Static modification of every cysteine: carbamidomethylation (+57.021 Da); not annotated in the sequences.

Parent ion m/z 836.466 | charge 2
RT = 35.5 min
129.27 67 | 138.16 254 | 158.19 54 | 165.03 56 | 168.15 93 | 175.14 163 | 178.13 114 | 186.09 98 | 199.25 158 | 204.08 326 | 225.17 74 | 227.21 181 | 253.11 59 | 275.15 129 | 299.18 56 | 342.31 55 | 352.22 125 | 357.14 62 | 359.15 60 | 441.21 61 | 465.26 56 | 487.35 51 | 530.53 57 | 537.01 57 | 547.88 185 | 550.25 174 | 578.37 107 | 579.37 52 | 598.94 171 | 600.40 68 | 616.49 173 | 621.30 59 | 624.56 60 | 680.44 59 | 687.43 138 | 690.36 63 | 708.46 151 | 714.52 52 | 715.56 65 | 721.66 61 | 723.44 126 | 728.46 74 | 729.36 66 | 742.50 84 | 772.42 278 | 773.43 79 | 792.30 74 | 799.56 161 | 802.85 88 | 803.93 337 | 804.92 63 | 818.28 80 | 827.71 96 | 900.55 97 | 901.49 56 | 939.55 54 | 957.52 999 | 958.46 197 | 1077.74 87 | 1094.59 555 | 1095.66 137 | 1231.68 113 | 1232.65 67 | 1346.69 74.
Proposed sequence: LIVDHHGTAQLQALR
Posterior probability: 99%
Modified residues: none; Elemental formula: C73H122N24O21; Source protein: Integrator complex subunit 3 (INTS3, Q68E01); Protein positions: 216-230; Precursor neutral mass: 1670.917 Da
Annotation:
ion	m/z
y1	175.14
y3	359.15
y4	487.35
y5	600.40
y6	728.46
y7	799.56
y8	900.55
y9	957.52
y10	1094.59
y10^2	547.88
y11	1231.68
y11^2	616.49
y12	1346.69
y13^2	723.44
b2	227.21
b4	441.21
b5	578.37
b7	772.42
y1-NH3	158.19
y3-NH3	342.31
y9-H2O	939.55
y13-H2O^2	714.52
a2	199.25
a5	550.25
a6	687.43
precursor-H2O^2	827.71
b5 M+1	579.37
b7 M+1	773.43
y8 M+1	901.49
y9 M+1	958.46
y10 M+1	1095.66
y11 M+1	1232.65

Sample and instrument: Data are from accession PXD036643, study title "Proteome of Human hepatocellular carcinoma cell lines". The sample comes from Homo sapiens. Sample conditions: run type: fraction series; strain: HCCLM3; material: cultured cells; health: hepatocellular carcinoma; medium: DMEM with 10% fetal bovine serum; extract: whole-cell lysate tryptic peptides, high-pH reversed-phase fractionated; fraction: 5. enzyme=trypsin. How were the spectra acquired? On Q Exactive HF, using HCD. Fragment m/z values are accurate only to about 0.5.